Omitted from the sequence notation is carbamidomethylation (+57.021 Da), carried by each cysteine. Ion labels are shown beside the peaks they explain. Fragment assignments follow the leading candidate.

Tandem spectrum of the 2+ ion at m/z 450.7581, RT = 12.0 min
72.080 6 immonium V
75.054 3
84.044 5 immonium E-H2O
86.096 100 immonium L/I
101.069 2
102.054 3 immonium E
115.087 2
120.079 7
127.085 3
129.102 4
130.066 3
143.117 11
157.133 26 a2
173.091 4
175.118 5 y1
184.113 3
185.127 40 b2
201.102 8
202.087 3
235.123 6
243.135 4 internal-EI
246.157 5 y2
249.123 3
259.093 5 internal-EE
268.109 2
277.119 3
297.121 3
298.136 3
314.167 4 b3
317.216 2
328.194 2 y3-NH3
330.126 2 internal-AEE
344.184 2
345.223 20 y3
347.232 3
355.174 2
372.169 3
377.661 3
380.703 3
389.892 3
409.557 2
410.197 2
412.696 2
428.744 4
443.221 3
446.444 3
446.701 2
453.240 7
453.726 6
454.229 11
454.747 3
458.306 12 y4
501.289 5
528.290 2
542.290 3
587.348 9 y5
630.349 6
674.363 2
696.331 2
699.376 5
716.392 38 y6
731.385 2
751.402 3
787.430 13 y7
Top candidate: LAEEIVAR
How sure: confident, 99%
Could also be: nothing close
PTMs: none | Mass error: -6.6 ppm | Matched intensity: 64% | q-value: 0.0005 | Protein match: Tyrosine--tRNA ligase (tyrS, A0ABR6VBE8) | Residues: 291-298 | Taxon: Pseudomonas taiwanensis | Order not fixed by the main ion series: none

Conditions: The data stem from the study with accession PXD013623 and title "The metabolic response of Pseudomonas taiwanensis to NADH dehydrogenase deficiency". Source species: Pseudomonas taiwanensis. Sample conditions: strain: VLB120; material: cells. The sample was digested using trypsin. Instrument: 6550 iFunnel Q-TOF LC/MS.